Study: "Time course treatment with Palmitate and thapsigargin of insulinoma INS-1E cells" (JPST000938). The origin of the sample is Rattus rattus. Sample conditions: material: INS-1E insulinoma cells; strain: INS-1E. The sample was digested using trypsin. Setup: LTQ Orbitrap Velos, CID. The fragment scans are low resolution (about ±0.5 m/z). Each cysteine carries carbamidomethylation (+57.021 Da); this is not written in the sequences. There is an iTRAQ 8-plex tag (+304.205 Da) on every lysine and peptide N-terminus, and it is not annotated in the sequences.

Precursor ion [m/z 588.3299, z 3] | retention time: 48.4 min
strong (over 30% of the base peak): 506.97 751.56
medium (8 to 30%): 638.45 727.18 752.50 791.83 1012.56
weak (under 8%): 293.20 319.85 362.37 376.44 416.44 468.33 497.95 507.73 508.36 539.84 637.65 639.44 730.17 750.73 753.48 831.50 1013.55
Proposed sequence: YLGIPGDKEY [very strong, 99%]
Modified residues: only the fixed ones | Intensity explained: 87% | Precursor neutral mass: 1761.968 Da | Order taken from the database: L2-G3, P5-K8
Fragment annotation:
b4(2+)	376.44
b1	468.33
y6(2+)	506.97
b3	638.45
b8(2+)	727.18
b4	751.56
b4 iso1	752.50
b9(2+)	791.83
y6	1012.56
y6 iso1	1013.55